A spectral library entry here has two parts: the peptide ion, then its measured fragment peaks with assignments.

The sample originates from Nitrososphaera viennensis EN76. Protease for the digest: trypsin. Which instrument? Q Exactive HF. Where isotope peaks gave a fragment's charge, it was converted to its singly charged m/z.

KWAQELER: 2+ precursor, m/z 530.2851
74.061	30	?
84.045	19	immonium E-18
84.081	77	immonium K-17
86.097	29	immonium L/I
101.071	7	immonium Q
101.108	9	a1
102.055	44	immonium E
110.072	9	?
120.081	59	?
129.066	6	?
129.102	65	?
139.087	6	?
158.092	6	y1-17
159.092	15	immonium W
166.061	9	?
170.060	5	?
173.128	5	?
175.119	39	y1
185.165	11	?
201.087	4	?
201.123	5	?
207.124	7	?
213.087	7	?
221.128	21	?
235.119	27	?
249.123	6	?
268.126	5	?
270.160	6	?
288.203	8	?
298.155	12	b2-17
314.150	6	?
315.181	4	b2
346.143	5	?
358.208	5	?
375.235	36	?
407.167	7	?
409.213	5	?
417.244	7	y3
476.282	100	?
494.199	5	?
546.288	6	y4
609.226	7	?
623.351	71	?
640.229	4	?
648.236	12	?
650.217	5	?
666.247	56	?
674.346	18	y5
706.387	15	?
709.288	10	?
719.274	8	?
724.398	67	?
737.284	47	?
745.383	92	y6
817.426	6	?
835.432	21	?
847.412	11	?
848.312	6	?
853.440	24	?
866.326	20	?
931.462	85	y7
949.361	7	?
1042.534	18	?
1059.557	62	p
How sure: 0.99